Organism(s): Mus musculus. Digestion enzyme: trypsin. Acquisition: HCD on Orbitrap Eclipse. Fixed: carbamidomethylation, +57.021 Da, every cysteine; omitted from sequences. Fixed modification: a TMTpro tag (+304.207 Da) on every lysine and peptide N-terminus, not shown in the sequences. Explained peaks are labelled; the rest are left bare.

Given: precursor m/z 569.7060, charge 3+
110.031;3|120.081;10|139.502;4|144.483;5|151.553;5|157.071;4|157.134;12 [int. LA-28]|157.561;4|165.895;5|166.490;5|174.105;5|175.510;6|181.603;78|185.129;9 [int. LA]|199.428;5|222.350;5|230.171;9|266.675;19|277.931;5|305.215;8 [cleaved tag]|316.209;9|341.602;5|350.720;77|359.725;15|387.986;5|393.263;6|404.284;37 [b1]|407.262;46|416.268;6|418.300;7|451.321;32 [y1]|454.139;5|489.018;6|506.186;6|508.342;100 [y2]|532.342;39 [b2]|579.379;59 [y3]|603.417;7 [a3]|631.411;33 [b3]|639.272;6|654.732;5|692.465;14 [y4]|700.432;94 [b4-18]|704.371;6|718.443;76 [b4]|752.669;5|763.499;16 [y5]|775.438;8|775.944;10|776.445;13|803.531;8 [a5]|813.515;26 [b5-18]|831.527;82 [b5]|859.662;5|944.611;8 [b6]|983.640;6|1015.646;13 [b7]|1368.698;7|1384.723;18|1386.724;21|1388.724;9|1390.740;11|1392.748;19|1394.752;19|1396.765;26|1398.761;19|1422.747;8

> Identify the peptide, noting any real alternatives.
VQVSLLALAGK (99%)

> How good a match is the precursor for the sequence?
Theoretical m/z = 569.7057, thus error = +0.6 ppm.

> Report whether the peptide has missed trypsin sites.
There are none.